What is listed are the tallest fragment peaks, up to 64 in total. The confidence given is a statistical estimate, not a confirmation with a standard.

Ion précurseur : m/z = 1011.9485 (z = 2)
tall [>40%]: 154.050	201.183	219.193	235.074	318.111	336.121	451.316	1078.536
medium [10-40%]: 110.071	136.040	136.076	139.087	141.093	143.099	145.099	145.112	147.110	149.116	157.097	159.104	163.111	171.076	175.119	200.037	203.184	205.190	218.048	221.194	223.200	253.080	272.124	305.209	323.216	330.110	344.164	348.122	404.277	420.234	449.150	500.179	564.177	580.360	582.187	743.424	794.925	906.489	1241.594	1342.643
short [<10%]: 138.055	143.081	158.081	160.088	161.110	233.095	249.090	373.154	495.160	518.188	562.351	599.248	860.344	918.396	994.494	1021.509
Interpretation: SM(+15.99)TMDVTYGDYYEK(+304.21) (almost certain, 99%)
Modified residues: oxidation on M2 and an iTRAQ 8-plex tag on K14
Molecular formula: C81[13C]7H131N18[15N]O31S2
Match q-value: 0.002
From protein: protein-glutamine gamma-glutamyltransferase (B6CGM1)
Measured neutral mass: 2021.882 Da
Assignments: Y immonium = 136.076, b2-CH4SO = 171.076, internal-TM = 233.095, b2 = 235.074, internal-M(+15.99)T = 249.090, b3-CH4SO = 272.124, b3-H2O = 318.111, internal-TMD-H2O = 330.110, b3 = 336.121, internal-TMD = 348.122, b4-H2O = 449.150, y1 = 451.316, b5-CH4SO = 518.188, y2-H2O = 562.351, b5-H2O = 564.177, y2 = 580.360, b5 = 582.187, y3 = 743.424, y4 = 906.489, y5 = 1021.509, y6 = 1078.536, y7 = 1241.594, y8 = 1342.643

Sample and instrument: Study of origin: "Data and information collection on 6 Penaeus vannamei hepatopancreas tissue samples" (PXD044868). Sample from Penaeus vannamei. Recorded for this sample: material: hepatopancreas; treatment: white spot syndrome virus infection; time: 12 h post infection. Proteolysis was carried out with trypsin. Instrument = Q Exactive HF.